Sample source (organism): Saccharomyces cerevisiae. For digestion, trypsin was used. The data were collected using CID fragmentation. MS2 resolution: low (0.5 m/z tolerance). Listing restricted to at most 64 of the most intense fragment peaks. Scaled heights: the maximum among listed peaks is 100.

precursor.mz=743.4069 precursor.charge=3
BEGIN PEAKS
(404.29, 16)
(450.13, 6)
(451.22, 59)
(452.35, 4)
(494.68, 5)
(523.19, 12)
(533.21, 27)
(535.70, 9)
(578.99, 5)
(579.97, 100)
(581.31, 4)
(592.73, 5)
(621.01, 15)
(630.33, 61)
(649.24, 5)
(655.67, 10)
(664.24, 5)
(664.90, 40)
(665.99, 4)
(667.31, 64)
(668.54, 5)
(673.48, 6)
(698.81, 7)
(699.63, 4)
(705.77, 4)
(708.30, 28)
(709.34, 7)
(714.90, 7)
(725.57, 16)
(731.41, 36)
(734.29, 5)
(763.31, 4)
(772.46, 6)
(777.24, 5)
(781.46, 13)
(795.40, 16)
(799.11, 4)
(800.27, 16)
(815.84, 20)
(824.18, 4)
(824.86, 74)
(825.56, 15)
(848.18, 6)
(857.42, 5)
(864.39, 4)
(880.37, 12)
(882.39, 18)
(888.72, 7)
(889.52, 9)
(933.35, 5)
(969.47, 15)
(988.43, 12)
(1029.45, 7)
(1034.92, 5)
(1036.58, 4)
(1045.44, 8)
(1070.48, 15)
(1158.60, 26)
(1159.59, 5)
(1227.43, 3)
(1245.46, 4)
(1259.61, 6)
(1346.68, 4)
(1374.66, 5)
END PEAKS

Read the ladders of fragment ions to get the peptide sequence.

Precursor m/z = 743.4069, charge = 3+, neutral mass = 2227.199 Da.

Beginning at water plus a proton (19.018), read the y ions from the C-terminus:
y1 451.22: +432.20 = K(+304.21)
y3 667.31: +216.09 = a gap consistent with D + T, or E + S
y4 795.40: +128.09 = Q
y5 882.39: +86.99 = S
y6 969.47: +87.08 = S
y7 1070.48: +101.01 = T
Final y -> MH+: 1157.73 = an open gap

Take a proton (1.007) as the start and read the b series from the N-terminus:
b1 404.29: +403.28 = V with the terminal +304.21
b2 533.21: +128.92 = E
b? 857.42: +324.21 = an open gap
b? 988.43: +131.01 = M
b? 1045.44: +57.01 = G
b? 1158.60: +113.16 = L/I
b? 1259.61: +101.01 = T
b? 1346.68: +87.07 = S

These singly charged ions give only part of the sequence: (itraq8)-VE[gap 324.21]MGLTSSQ[gap 216.09]K(itraq8). Any L could be I.

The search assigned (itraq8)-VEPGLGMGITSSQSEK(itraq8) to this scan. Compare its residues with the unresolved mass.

324.21 = PGLG (calculated 324.180)
216.09 = SE (calculated 216.075)
Peptide mass: 2227.198 Da (calculated).

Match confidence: 99%
Fragment annotation: 451.22 (y1), 667.31 (y3), 795.40 (y4), 882.39 (y5), 969.47 (y6), 1070.48 (y7), 535.70 (y7²⁺), 621.01 (y9²⁺), 714.90 (y11²⁺), 404.29 (b1), 533.21 (b2), 857.42 (b6), 988.43 (b7), 1045.44 (b8), 523.19 (b8²⁺), 1158.60 (b9), 579.97 (b9²⁺), 1259.61 (b10), 1346.68 (b11), 781.46 (b13²⁺), 824.86 (b14²⁺), 889.52 (b15²⁺), 649.24 (y3-H2O), 864.39 (y5-H2O), 705.77 (y11-H2O²⁺), 664.90 (b11-H2O²⁺), 708.30 (b12-H2O²⁺), 815.84 (b14-H2O²⁺), 880.37 (b15-H2O²⁺), 630.33 (b3 or b10²⁺), 800.27 (b5 or y13²⁺), 452.35 (y1 iso1), 1159.59 (b9 iso1)